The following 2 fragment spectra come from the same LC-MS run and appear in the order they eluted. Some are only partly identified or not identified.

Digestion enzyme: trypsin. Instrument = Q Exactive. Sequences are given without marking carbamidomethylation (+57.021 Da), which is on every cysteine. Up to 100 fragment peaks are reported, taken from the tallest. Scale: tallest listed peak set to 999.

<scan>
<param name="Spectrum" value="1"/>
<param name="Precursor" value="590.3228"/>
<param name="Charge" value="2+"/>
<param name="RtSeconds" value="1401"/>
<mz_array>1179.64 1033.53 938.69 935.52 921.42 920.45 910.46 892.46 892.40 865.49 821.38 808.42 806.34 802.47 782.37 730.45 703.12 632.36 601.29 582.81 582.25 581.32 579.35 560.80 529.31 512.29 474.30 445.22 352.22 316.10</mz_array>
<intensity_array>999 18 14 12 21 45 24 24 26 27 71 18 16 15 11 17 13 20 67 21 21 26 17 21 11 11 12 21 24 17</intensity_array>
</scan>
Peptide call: RLSEDYGVLK
Est. probability: 90%
Identified fragments: 579.35: y5; 910.46: y8; 601.29: b5; 821.38: b7; 920.45: b8; 1033.53: b9; 581.32: precursor-18(2+); 1179.64: precursor

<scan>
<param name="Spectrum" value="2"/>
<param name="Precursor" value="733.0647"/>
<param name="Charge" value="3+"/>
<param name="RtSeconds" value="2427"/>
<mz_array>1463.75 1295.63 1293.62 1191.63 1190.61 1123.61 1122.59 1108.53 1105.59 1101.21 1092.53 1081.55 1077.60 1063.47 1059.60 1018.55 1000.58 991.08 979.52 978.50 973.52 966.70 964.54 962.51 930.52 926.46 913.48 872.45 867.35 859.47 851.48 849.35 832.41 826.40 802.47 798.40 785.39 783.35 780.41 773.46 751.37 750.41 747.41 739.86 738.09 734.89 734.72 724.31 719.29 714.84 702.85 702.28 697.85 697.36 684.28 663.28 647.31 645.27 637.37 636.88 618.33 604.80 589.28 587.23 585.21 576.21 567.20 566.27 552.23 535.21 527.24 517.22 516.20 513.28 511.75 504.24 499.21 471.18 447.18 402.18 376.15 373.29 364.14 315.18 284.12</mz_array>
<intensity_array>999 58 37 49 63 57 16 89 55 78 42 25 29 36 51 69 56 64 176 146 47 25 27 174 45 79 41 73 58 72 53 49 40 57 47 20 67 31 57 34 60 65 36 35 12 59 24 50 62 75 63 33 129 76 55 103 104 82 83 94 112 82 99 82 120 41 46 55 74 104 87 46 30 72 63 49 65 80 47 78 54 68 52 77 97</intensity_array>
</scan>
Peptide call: LKPDEGGEVPVLNVSYKPQK
Est. probability: 50%
Identified fragments: 750.41: y6; 636.88: y11(2+); 872.45: y16(2+); 978.50: y18(2+); 697.36: b7; 826.40: b8; 511.75: b10(2+); 913.48: b17(2+); 1059.60: y9-17; 566.27: b5-17; 798.40: a8